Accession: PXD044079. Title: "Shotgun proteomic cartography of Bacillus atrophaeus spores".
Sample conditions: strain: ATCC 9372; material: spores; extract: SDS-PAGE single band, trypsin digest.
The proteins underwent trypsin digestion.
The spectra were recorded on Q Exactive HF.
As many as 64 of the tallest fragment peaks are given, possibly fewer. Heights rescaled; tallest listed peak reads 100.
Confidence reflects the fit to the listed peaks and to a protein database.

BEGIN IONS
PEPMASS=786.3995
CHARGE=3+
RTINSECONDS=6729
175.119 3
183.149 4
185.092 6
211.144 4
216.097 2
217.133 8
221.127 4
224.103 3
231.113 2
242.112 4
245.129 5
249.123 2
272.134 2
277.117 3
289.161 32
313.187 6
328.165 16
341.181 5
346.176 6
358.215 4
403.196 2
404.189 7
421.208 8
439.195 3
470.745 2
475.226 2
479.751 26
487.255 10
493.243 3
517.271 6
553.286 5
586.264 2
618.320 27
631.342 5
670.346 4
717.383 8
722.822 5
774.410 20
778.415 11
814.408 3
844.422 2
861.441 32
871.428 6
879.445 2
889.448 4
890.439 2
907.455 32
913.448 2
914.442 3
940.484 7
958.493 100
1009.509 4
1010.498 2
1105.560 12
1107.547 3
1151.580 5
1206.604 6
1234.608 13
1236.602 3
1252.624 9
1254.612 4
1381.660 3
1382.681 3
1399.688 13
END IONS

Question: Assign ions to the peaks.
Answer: 175.119: y(1) +R | 289.161: y(2) +N | 404.189: y(3) +D | 517.271: y(4) +I | 618.320: y(5) +T | 717.383: y(6) +V | 774.410: y(7) +G | 861.441: y(8) +S | 958.493: y(9) +P | 479.751: y(9)(2+) | 1105.560: y(10) +F | 553.286: y(10)(2+) | 1206.604: y(11) +T | 421.208: b(3) +KYE | 631.342: b(5) +PL | 778.415: b(6) +F | 907.455: b(7) +E | 1151.580: b(9) +PF | 1252.624: b(10) +T | 1399.688: b(11) +F | 272.134: y(2)-NH3 | 844.422: y(8)-NH3 | 940.484: y(9)-H2O | 470.745: y(9)-H2O(2+) | 403.196: b(3)-H2O | 889.448: b(7)-H2O | 1234.608: b(10)-H2O | 183.149: internal PL-CO | 185.092: internal PS | 211.144: internal PL | 217.133: internal PF-CO | 221.127: internal FT-CO | 224.103: internal PSG-H2O | 231.113: internal FT-H2O | 242.112: internal PSG | 245.129: internal PF | 249.123: internal FT | 277.117: internal FE | 328.165: internal PFT-H2O | 341.181: internal PSGV | 346.176: internal PFT | 358.215: internal PLF | 487.255: internal EPLF | 493.243: internal PFTF

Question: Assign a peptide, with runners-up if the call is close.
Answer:
1) KYEPLFEPFTFPSGVTIDNR [99%]

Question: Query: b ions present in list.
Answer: b3, b5, b6, b7, b9, b10 and b11.

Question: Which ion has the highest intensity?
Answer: m/z 958.493 is due to y(9), that is, the last 9 residues (PSGVTIDNR), charge 1+.

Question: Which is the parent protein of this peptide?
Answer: NADH-dependent flavin oxidoreductase (BATR1942_10410, A0ABN3ZAP5), residues 4 to 23.